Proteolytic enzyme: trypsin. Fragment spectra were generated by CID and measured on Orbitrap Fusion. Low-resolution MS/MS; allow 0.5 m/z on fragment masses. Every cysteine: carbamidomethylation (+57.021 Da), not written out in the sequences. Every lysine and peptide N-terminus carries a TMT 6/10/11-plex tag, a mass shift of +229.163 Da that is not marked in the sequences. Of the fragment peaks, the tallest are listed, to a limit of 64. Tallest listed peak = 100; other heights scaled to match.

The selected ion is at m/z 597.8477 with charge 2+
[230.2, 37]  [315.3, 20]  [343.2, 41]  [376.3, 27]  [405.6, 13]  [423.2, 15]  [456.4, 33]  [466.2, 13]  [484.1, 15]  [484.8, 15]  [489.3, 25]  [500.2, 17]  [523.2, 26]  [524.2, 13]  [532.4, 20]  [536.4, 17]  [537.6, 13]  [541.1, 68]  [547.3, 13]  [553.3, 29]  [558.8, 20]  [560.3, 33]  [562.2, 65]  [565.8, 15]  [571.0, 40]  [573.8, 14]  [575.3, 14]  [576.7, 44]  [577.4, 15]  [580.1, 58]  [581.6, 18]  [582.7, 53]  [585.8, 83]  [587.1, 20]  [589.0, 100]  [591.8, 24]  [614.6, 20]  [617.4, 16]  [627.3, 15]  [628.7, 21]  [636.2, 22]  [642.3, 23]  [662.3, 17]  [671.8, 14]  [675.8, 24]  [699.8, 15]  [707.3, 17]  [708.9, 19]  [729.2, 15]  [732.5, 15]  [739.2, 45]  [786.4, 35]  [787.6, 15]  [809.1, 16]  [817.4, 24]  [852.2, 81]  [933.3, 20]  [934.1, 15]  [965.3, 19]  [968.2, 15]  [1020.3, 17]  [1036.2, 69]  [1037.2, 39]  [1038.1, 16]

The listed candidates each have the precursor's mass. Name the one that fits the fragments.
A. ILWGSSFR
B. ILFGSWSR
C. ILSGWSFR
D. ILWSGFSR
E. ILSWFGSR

D.

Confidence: 99%
Matched peaks: 589.0 = precursor-H2O++; 852.2 = y7+; 739.2 = y6+; 343.2 = b1+; 786.4 = b5+; 456.4 = b2+; 553.3 = y5+; 642.3 = b3+; 933.3 = b6+; 315.3 = a1+; 1020.3 = b7+; 729.2 = b4+; 934.1 = b6+ iso1; 466.2 = y4+